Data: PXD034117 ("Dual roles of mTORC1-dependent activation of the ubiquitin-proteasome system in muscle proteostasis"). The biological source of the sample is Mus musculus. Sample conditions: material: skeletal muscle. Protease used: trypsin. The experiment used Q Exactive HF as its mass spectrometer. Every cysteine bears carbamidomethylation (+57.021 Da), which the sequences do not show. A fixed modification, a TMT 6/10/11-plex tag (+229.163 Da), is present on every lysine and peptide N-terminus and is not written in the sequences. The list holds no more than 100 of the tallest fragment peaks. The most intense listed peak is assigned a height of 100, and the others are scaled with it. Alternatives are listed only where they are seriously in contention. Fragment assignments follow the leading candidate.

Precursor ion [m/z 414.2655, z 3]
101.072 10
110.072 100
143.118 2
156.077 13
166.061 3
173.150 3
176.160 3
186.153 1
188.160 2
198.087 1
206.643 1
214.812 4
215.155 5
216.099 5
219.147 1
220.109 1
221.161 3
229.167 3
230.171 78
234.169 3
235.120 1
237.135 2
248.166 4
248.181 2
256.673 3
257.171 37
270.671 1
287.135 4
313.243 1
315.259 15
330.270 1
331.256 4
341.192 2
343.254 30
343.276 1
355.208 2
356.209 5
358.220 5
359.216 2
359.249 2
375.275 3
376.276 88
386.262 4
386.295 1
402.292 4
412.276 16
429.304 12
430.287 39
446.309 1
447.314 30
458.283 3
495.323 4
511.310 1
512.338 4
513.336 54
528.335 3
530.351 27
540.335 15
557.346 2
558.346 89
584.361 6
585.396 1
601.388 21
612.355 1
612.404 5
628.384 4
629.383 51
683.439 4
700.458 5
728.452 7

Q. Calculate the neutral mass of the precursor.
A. It is 1239.775 Da, since (m/z − 1.00728) × 3 gives that value.

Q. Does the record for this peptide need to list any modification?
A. No, nothing to report.

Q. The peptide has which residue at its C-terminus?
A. The residue is lysine (K).

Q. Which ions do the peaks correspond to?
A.
y1 +K 376.276
y2 +H 513.336
y2++ 257.171
y3 +V 612.404
y4 +A 683.439
b1 +L 343.254
b2 +S 430.287
b3 +Q 558.346
b4 +A 629.383
b5 +V 728.452
y1-NH3 359.249
y2-H2O 495.323
b2-H2O 412.276
b3-H2O 540.335
b4-NH3 612.355
a1 315.259
a2 402.292
a3 530.351
a4 601.388
a5 700.458
SQ-H2O internal 198.087
SQ internal 216.099
VH internal 237.135
SQA internal 287.135
imm(Q) 101.072
imm(H) 110.072
intact tag 230.171

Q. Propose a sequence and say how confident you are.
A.
1) LSQAVHK - 99%